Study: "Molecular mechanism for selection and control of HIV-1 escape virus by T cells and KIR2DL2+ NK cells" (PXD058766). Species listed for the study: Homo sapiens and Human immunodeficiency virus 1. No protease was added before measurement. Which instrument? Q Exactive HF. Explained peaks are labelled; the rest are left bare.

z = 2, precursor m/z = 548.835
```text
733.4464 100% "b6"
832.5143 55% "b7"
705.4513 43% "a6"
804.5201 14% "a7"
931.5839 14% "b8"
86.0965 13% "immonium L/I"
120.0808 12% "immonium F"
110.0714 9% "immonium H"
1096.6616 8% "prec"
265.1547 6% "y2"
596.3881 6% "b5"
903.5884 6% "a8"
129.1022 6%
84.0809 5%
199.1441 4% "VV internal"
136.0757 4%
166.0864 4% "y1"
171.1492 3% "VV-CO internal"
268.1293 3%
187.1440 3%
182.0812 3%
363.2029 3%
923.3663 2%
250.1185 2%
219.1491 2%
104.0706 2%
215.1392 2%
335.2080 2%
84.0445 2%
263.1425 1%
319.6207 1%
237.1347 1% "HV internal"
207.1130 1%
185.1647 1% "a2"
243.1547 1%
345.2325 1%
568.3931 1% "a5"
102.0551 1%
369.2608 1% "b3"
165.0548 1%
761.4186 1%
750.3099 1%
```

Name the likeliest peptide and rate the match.
VIRNLHVVF
Reliability: 0.99

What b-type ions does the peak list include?
b3, b5, b6, b7 and b8.

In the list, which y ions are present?
y1 and y2.

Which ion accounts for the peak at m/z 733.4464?
m/z 733.4464 is assigned as b6, that is, the first 6 residues (VIRNLH), charge 1+.

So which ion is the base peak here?
The ion b6 accounts for m/z 733.4464: the first 6 residues (VIRNLH), charge 1+.